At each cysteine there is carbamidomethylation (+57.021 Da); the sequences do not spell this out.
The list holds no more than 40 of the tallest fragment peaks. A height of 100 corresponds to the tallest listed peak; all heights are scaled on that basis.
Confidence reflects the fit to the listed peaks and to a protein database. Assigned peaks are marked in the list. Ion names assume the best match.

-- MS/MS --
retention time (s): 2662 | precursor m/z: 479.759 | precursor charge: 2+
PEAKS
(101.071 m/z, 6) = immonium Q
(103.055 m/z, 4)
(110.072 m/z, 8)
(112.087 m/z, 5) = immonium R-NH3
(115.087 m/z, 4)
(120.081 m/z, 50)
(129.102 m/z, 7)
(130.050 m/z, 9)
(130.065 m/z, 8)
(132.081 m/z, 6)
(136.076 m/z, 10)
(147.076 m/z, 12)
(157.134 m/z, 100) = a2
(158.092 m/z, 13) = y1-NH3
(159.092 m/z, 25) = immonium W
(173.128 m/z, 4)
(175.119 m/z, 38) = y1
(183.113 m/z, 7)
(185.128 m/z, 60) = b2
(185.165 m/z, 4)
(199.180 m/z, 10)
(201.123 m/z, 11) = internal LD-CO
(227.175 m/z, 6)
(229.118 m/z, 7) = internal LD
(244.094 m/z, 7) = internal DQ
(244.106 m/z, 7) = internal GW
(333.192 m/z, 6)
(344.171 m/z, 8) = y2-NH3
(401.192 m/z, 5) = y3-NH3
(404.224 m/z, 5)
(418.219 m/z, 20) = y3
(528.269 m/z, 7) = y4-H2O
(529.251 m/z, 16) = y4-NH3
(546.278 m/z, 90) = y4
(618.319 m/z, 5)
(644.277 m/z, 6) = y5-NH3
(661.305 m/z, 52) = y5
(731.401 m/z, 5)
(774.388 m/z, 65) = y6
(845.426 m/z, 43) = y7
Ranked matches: {"LALDQGWR": 0.99}
Cleavages seen: 6 of 7
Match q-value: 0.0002
Source protein: Periplasmic binding protein of ABC transporter for natural amino acids (Synpcc7942_1861, Q31M28)
Position in protein: 169-176
Organism: Synechococcus elongatus
Measured neutral mass: 957.503 Da

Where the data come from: Organism: Synechococcus elongatus PCC 7942 = FACHB-805. Experimental condition: strain: PCC 7942; material: isolated thylakoid membranes; genotype: wild type; medium: BG11; treatment: growth light (40 µmol photons m-2 s-1); time: 14 days. Protein digestion was performed with trypsin. Instrument | Q Exactive.